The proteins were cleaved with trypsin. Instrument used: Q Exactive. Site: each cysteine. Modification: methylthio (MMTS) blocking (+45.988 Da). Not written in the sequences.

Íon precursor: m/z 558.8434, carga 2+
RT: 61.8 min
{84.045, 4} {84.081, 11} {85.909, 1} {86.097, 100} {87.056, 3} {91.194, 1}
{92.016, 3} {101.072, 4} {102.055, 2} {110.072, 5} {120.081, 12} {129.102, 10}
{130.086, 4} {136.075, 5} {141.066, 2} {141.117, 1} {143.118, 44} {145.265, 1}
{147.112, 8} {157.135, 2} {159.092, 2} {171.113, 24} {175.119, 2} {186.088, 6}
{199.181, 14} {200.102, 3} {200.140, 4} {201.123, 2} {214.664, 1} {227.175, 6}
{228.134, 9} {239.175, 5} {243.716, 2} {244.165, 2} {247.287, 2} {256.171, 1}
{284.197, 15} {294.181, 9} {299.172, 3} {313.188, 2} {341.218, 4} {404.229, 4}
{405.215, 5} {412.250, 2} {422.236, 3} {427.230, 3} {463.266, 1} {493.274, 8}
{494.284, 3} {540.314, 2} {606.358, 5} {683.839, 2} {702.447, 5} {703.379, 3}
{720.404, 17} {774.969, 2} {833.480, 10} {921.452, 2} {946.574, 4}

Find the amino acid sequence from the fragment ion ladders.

The neutral mass calculated from the precursor m/z 558.8434 and charge 2+ is 1115.672 Da.

y series (read from the C-terminus; start 19.018, water plus a proton):
y1 147.112: +128.094 = K
y2 294.181: +147.069 = F
y3 422.236: +128.055 = Q
y4 493.274: +71.038 = A
y5 606.358: +113.084 = L/I
y6 720.404: +114.046 = N
y7 833.480: +113.076 = L/I
y8 946.574: +113.094 = L/I
Last y ion to whole peptide (MH+): 170.11 = maybe A + V, or G + L/I; order not shown

From a start of one proton (1.007), the b ions read from the N-terminal end:
b2 171.113: +170.106 = maybe A + V, or G + L/I; order not shown
b3 284.197: +113.084 = L/I

So far the sequence reads <170.106>LLNLAQFK, with masses in place of the unread parts. Read L as L or I.

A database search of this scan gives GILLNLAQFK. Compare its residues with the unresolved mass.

GI weighs 170.106, for the gap of 170.106.
Peptide mass: 1115.670 Da (calculated).

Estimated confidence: confident
Peaks accounted for: 84.05 immonium Q-NH3; 84.08 immonium K-NH3; 86.10 immonium L/I; 87.06 immonium N; 101.07 immonium Q; 120.08 immonium F; 129.10 y1-H2O; 130.09 y1-NH3; 143.12 a2; 147.11 y1; 171.11 b2; 199.18 IL-CO internal; 200.10 AQ internal; 200.14 LN-CO internal; 227.18 IL internal; 228.13 LN internal; 284.20 b3; 294.18 y2; 299.17 NLA internal; 313.19 LAQ internal; 341.22 LLN internal; 404.23 y3-H2O; 405.22 y3-NH3; 422.24 y3; 427.23 NLAQ internal; 493.27 y4; 606.36 y5; 703.38 y6-NH3; 720.40 y6; 833.48 y7; 946.57 y8